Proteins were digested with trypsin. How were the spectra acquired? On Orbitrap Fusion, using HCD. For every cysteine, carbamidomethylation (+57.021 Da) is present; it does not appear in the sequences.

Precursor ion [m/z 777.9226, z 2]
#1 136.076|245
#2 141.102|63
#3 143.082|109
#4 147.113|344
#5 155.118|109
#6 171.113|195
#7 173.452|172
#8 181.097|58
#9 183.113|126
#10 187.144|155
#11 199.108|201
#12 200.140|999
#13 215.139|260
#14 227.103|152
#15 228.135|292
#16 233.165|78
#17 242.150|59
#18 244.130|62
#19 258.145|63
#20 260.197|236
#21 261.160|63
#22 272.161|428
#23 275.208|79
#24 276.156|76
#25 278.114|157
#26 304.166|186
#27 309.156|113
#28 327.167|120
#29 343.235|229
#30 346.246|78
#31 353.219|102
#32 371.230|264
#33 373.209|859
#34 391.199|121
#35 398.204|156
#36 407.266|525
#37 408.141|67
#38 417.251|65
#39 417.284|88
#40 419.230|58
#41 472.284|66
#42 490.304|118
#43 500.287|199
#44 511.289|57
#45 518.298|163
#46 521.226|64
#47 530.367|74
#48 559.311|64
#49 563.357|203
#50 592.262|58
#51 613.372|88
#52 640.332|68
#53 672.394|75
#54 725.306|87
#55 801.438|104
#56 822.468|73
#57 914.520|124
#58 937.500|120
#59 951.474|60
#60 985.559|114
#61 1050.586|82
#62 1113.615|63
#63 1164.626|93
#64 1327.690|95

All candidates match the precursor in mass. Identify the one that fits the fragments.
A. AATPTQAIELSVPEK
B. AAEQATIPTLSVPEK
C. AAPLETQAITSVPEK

AATPTQAIELSVPEK, option A. Count the b and y ions that match: 11 for A, 7 for B and 7 for C.

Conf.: 98%
Labelled peaks:
m/z 373.209: y3
m/z 147.113: y1
m/z 398.204: int PTQA
m/z 914.520: y8
m/z 327.167: int PTQ
m/z 985.559: y9
m/z 309.156: int PTQ-H2O
m/z 143.082: b2
m/z 801.438: y7
m/z 1164.626: b12-H2O
m/z 276.156: y2
m/z 672.394: y6
m/z 640.332: int PTQAIE
m/z 559.311: y5
m/z 258.145: y2-H2O
m/z 1113.615: y10
m/z 244.130: b3
m/z 511.289: int PTQAI
Likely interfering peptide: NIYNIDYELAAKK (2+, m/z 777.91): b2 228.135, y2 275.208, y3 346.246, b3 391.199, y4 417.284, y5 530.367, y7 822.468, y8 937.500, y9 1050.586, y11 1327.690